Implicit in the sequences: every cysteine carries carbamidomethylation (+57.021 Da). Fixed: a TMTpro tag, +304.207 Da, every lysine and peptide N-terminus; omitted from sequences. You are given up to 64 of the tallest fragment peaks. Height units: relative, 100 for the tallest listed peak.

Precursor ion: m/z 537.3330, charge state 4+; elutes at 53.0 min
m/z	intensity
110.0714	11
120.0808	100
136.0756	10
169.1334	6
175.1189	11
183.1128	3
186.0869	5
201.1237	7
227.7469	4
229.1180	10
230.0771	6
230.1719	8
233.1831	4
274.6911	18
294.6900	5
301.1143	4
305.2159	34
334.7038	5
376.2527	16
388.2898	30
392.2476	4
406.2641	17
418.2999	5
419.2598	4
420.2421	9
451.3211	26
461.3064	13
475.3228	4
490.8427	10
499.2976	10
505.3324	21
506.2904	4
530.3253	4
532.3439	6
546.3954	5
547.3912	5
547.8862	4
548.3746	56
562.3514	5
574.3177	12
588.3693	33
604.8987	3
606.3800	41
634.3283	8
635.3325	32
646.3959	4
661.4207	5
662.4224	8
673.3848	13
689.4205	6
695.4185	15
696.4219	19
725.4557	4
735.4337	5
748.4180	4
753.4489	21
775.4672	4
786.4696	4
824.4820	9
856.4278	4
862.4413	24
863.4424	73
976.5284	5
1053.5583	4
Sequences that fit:
- TVTFANDLKPK (0.99)
Theoretical neutral mass: 2145.2979 Da
Mass error: +2.3 ppm
Matched intensity: 52%
Cleavages seen: 10 of 10
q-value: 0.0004
Source protein: Inhibitor of nuclear factor kappa-B kinase-interacting protein (IKBIP, Q70UQ0)
Organism: Homo sapiens
Order not shown by the fragments: none
Matched peaks: imm F 120.0808, internal-VT-H2O 183.1128, internal-AN 186.0869, internal-VT 201.1237, internal-DL 229.1180, internal-ND 230.0771, y2++ 274.6911, internal-AND 301.1143, whole tag 305.2159, b1 406.2641, y1 451.3211, y3++ 490.8427, b2 505.3324, internal-LK 546.3954, y2 548.3746, b3-H2O 588.3693, y5++ 604.8987, b3 606.3800, internal-DLK 661.4207, a4 725.4557, b4-H2O 735.4337, b4 753.4489, internal-NDLK 775.4672, b5 824.4820, b7 1053.5583

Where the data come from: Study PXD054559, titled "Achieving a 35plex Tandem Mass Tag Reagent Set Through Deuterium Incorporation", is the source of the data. Species of origin: Homo sapiens. Experimental condition: material: cells. Proteins were subjected to digestion with trypsin. Precursors were fragmented using HCD.